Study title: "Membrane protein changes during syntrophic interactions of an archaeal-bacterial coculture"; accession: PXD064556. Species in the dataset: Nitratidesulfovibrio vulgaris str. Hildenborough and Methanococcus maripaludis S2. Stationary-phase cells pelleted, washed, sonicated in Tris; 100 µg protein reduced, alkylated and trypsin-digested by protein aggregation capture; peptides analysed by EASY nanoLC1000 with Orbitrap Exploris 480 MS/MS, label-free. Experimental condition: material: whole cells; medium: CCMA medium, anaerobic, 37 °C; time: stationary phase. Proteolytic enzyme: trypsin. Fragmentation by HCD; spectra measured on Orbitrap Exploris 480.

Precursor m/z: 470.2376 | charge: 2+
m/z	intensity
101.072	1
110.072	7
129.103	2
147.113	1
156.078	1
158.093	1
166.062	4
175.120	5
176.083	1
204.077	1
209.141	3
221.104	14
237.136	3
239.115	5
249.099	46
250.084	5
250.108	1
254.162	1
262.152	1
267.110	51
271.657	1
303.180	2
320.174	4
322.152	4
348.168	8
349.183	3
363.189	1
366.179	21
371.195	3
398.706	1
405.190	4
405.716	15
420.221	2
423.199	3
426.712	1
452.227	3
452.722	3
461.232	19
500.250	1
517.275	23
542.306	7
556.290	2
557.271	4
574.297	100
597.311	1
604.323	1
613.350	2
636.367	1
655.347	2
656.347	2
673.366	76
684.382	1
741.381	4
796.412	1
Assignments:
175.120: y1 +R
262.152: y2 +S
349.183: y3 +S
420.221: y4 +A
517.275: y5 +P
574.297: y6 +G
673.366: y7 +V
405.716: y8²⁺ +H
267.110: b2 +EH
366.179: b3 +V
423.199: b4 +G
158.093: y1-NH3
500.250: y5-NH3
556.290: y6-H2O
557.271: y6-NH3
249.099: b2-H2O
348.168: b3-H2O
405.190: b4-H2O
239.115: a2
461.232: parent-H2O²⁺
209.141: internal-HV-CO
237.136: internal-HV
110.072: immonium H
ID: EHVGPASSR
Match probability: 0.99
Not ruled out: none found
Formula: C38H62N14O14
Mass error: +3.9 ppm
Backbone bonds with an ion: 8 of 8
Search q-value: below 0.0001
Protein match: Translation initiation factor 5A (eif5a, Q6LYN8)
Location: 57-65
Measured neutral mass: 938.461 Da
Order not fixed by the main ion series: none